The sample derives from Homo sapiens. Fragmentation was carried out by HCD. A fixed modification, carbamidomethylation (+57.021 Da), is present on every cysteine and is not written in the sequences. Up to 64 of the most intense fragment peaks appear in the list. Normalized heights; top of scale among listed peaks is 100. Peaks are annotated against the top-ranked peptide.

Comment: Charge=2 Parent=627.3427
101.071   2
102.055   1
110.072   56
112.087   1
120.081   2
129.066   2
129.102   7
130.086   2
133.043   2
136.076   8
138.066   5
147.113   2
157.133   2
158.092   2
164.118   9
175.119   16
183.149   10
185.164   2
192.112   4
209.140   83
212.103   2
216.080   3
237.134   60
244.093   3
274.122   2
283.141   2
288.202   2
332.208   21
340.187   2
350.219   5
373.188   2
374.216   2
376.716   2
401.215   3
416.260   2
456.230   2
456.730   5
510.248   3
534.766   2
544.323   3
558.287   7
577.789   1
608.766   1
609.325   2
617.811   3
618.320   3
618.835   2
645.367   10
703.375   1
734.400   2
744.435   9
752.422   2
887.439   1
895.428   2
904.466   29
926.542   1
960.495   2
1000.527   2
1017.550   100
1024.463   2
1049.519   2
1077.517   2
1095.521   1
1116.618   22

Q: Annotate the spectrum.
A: 101.071 imm. Q; 110.072 imm. H; 112.087 imm. R-NH3; 133.043 imm. C(cam); 158.092 y1-NH3; 175.119 y1; 209.140 a2; 237.134 b2; 274.122 internal-LC; 288.202 y2; 332.208 b3-H2O; 350.219 b3; 373.188 internal-VLC; 416.260 y3; 510.248 b4; 544.323 y4; 618.835 precursor-NH3²⁺; 645.367 y5; 744.435 y6; 887.439 y7-NH3; 904.466 y7; 1000.527 y8-NH3; 1017.550 y8; 1116.618 y9

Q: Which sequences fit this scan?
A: HVLCVTQQLR
Estimated confidence: confident

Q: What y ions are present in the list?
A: y1, y2, y3, y4, y5, y6, y7, y8 and y9.